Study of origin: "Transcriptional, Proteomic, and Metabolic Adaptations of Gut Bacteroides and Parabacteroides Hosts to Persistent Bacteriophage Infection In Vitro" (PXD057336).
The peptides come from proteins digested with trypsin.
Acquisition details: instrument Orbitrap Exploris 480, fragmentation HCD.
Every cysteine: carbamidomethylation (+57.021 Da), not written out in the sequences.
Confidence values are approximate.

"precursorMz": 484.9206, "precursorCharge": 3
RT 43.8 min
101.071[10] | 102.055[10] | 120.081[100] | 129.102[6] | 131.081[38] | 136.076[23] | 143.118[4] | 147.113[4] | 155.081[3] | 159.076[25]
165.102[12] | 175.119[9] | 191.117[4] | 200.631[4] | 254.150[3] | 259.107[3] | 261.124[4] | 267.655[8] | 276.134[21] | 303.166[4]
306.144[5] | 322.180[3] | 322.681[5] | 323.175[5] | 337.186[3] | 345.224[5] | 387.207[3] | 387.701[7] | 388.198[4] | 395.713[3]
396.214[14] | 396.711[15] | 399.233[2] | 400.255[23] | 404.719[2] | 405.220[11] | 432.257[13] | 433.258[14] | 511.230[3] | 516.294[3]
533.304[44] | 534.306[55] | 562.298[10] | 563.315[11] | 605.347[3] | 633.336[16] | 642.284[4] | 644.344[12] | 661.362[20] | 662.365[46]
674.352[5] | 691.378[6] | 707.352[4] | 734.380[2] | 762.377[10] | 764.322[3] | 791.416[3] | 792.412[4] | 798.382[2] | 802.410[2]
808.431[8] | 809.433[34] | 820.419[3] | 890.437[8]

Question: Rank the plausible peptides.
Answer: {"IREYAEQYPGVK": "99%"}

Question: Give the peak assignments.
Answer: imm(Q) (101.071); imm(E) (102.055); y1-H2O (129.102); imm(Y) (136.076); y1 (147.113); b3-H2O++ (191.117); y4++ (200.631); b3 (399.233); y4 (400.255); a4 (534.306); b4 (562.298); y5 (563.315); b5 (633.336); y6-NH3 (674.352); y6 (691.378); a6 (734.380); b6 (762.377); y7-H2O (802.410); y7 (820.419); b7 (890.437)
Likely also present: SAFQTSGIR, 2+, precursor 483.75. Ions: b2 (159.076); y1 (175.119); b3 (306.144); y3 (345.224); y4 (432.257); y5 (533.304); y6 (661.362); y7 (808.431)